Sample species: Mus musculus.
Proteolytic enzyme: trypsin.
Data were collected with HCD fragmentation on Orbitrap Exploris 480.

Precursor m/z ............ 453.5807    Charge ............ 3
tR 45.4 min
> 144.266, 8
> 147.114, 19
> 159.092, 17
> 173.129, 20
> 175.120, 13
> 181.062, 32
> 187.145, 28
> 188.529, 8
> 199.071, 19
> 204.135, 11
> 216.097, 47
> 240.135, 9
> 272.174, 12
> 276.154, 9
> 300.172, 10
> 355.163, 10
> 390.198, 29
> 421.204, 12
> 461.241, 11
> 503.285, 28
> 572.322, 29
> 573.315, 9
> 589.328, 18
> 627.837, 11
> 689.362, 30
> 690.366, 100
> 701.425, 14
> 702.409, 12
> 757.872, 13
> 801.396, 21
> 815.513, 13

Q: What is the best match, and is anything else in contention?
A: SQAEQLLKQEGK, 0.99

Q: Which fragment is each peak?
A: 147.11: y1; 204.14: y2; 461.24: y4; 589.33: y5; 702.41: y6; 815.51: y7; 572.32: y10^2; 216.10: b2; 627.84: y11-NH3^2; 199.07: b2-NH3

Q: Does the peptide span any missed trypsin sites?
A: It contains 1, located after K8.

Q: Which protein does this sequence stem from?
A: Tyrosine-protein kinase BTK (Btk, P35991), residues 289 to 300.